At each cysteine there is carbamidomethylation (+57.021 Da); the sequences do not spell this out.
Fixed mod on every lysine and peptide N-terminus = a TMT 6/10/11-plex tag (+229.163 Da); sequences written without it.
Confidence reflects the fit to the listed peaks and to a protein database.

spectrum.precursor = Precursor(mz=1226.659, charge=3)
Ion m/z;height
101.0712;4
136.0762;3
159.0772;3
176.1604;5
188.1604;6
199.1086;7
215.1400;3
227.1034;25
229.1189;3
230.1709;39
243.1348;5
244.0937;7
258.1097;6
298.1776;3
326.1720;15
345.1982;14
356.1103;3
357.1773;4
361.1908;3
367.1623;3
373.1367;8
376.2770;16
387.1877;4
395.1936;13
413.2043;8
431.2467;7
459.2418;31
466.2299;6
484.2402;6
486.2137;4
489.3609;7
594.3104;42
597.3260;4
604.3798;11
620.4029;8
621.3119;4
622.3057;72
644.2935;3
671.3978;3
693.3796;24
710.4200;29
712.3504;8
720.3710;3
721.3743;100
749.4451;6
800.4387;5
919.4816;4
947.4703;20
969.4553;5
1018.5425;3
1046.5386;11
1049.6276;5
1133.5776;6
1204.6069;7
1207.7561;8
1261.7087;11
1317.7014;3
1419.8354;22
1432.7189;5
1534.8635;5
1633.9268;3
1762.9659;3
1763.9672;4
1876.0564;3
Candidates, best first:
1. DNYVPEVSALDQEIIEVDPDTKEMLK (firm, 99%)
Modifications: only the fixed ones; Elemental formula: C154[13C]12H268N33[15N]3O54S; Theoretical neutral mass: 3676.9366 Da; Cleavages seen: 20 of 25; From protein: Small ribosomal subunit protein eS17 (Rps17, P63276); Position in protein: 82-107; Protein's organism: Mus musculus; Measured neutral mass: 3676.955 Da
Peak labels: y1 = 376.2770; y2 = 489.3609; y3 = 620.4029; y4 = 749.4451; y6 = 1207.7561; y6²⁺ = 604.3798; y8 = 1419.8354; y8²⁺ = 710.4200; y9 = 1534.8635; y10 = 1633.9268; y11 = 1762.9659; y12 = 1876.0564; b1 = 345.1982; b2 = 459.2418; b3 = 622.3057; b4 = 721.3743; b6 = 947.4703; b7 = 1046.5386; b8 = 1133.5776; b9 = 1204.6069; b10 = 1317.7014; b11 = 1432.7189; a2 = 431.2467; a3 = 594.3104; a4 = 693.3796; a6 = 919.4816; a7 = 1018.5425; internal-SA = 159.0772; internal-PE-CO = 199.1086; internal-EI-CO = 215.1400; internal-PE = 227.1034; internal-EV = 229.1189; internal-EI = 243.1348; internal-DQ = 244.0937; internal-QE = 258.1097; internal-VPE = 326.1720; internal-LDQ = 357.1773; internal-DQE = 373.1367; internal-EVSA = 387.1877; internal-PEVS = 413.2043; internal-PEVSA = 484.2402; internal-PEVSAL = 597.3260; internal-PDTK = 671.3978; internal-PDTKE = 800.4387; Q immonium = 101.0712; Y immonium = 136.0762; intact tag = 230.1709; y11 13C = 1763.9672

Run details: Sample species: Mus musculus. Recorded for this sample: strain: C3H/10T1/2; material: cell lysate; extract: 4xS1m aptamer RNA pulldown, RNase A eluate. Peptides were produced with trypsin as the protease. Spectra were recorded on LTQ Orbitrap Elite using HCD fragmentation.